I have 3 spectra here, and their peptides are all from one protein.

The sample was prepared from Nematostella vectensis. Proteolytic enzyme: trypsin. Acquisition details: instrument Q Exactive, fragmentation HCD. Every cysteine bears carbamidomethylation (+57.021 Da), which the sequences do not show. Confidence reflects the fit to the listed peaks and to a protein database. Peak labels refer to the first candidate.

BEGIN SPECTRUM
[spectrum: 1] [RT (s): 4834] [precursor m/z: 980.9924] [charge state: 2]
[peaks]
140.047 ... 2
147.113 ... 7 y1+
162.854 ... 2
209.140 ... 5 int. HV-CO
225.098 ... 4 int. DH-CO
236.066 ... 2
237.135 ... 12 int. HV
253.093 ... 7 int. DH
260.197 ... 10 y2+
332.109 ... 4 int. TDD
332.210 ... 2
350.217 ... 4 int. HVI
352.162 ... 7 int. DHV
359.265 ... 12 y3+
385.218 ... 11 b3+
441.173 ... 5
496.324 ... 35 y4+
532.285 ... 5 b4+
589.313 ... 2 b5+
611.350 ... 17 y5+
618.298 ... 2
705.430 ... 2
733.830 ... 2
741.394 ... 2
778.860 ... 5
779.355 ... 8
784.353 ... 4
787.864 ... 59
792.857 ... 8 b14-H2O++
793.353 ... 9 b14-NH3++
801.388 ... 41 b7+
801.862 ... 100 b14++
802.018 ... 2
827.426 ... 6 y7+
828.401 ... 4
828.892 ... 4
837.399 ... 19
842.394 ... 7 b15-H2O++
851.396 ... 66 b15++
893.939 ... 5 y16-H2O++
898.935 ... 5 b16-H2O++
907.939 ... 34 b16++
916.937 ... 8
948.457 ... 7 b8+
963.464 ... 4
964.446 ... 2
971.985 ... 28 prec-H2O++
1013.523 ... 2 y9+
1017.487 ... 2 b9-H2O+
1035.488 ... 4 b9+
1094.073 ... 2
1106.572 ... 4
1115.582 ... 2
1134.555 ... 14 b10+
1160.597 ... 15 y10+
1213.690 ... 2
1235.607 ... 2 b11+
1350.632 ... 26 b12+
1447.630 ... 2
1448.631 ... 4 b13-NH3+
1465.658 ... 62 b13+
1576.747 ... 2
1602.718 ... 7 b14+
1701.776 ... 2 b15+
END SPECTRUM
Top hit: RVEFGPDFSVTDDHVIK (99%)

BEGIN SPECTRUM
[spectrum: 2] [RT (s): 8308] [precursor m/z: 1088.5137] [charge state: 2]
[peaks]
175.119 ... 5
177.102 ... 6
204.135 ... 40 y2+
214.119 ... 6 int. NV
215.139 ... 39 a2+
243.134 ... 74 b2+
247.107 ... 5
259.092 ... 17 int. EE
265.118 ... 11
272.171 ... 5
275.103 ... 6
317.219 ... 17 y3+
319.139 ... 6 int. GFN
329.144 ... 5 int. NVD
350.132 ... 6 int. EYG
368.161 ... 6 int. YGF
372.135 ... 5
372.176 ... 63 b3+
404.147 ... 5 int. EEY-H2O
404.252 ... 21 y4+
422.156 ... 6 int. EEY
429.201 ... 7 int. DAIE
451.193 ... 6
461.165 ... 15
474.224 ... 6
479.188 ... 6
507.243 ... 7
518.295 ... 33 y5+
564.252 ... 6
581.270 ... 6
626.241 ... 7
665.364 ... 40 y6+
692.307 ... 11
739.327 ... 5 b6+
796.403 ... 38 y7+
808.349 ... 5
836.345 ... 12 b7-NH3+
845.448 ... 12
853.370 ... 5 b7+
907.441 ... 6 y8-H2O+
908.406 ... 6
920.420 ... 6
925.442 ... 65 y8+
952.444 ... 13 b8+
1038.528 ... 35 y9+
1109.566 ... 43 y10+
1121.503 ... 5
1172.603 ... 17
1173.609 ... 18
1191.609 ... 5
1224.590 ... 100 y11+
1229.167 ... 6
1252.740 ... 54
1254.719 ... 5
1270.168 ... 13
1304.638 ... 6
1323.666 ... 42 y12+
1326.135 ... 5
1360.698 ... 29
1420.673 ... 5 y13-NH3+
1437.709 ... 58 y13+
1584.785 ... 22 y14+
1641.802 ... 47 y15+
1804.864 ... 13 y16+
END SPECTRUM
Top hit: IEEYGFNVDAIEMFNSIGK (99%)

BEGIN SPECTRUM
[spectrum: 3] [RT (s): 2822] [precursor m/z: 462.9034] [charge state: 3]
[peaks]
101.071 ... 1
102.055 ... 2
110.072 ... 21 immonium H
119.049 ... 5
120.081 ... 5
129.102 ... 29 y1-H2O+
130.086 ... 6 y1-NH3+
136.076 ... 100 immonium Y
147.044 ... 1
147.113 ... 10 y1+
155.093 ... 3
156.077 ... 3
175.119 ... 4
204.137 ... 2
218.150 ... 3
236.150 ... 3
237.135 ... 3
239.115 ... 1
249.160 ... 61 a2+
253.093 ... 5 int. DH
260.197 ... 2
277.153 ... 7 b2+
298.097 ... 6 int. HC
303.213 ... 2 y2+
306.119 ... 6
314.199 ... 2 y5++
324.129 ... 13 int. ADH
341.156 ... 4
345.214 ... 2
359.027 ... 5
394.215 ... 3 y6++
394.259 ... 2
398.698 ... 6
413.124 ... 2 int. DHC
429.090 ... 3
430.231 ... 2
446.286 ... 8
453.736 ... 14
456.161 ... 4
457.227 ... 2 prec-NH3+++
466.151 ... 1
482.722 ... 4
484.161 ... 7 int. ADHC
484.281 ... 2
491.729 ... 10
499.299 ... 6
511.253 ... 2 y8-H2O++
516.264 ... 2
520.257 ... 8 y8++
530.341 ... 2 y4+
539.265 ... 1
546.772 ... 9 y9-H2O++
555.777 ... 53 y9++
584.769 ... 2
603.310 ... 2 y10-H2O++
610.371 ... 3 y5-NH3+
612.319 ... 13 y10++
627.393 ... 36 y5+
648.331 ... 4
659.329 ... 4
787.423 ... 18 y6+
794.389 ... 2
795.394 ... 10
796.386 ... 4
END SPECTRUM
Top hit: YIADHCPNLRK (99%)

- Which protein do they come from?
  RING-type E3 ubiquitin transferase (NEMVEDRAFT_v1g244505, A7SDG7).

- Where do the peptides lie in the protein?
  IEEYGFNVDAIEMFNSIGK (304-322), RVEFGPDFSVTDDHVIK (582-598), YIADHCPNLRK (630-640).

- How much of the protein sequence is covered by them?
  6% of the sequence (47 out of 752 residues).